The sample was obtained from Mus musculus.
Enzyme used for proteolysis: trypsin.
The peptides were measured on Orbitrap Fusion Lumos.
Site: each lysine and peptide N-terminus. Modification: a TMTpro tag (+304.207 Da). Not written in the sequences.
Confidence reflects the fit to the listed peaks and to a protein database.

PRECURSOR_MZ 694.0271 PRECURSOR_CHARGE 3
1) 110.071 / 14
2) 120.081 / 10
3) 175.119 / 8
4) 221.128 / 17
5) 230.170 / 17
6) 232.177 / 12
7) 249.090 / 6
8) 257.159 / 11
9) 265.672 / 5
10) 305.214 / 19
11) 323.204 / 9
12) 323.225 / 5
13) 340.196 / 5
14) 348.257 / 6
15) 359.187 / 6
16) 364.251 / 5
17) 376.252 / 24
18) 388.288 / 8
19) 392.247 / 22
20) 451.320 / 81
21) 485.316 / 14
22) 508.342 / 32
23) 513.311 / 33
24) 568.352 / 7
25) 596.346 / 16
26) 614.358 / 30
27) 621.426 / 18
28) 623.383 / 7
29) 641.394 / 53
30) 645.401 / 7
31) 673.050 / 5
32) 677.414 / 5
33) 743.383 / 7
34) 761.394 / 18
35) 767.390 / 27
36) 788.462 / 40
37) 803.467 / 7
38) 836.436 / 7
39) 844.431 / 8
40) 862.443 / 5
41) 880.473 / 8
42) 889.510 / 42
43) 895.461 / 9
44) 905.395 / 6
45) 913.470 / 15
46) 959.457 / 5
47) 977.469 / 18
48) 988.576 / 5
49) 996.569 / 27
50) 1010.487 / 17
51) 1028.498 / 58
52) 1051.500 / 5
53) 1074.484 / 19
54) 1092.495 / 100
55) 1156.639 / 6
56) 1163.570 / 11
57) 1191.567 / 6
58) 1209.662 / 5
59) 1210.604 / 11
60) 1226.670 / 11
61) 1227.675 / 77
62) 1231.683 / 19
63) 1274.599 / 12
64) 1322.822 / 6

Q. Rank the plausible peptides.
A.
#1 AHTM[Oxidation]TDDVTFW[Trp->Kynurenin]K (very likely)

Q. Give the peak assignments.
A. y1 451.320; y2 641.394; y3 788.462; y4 889.510; y5 988.576; b1 376.252; b2 513.311; b2 2+ 257.159; b3 614.358; b4 761.394; b5 862.443; b6 977.469; b7 1092.495; b8 1191.567; y2-H2O 623.383; b3-H2O 596.346; b4-H2O 743.383; b5-H2O 844.431; b6-CH4SO 913.470; b6-H2O 959.457; b7-CH4SO 1028.498; b7-H2O 1074.484; b9-H2O 1274.599; a1 348.257; a2 485.316; a8 1163.570; int(TM[Oxidation]) 249.090; Imm-H 110.071; Imm-F 120.081; cleaved tag 305.214

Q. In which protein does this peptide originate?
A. Clathrin heavy chain 1 (Cltc, Q68FD5), residues 101 to 112; the same sequence is also encoded elsewhere (other genes: 1).

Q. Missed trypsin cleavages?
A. Count: 0.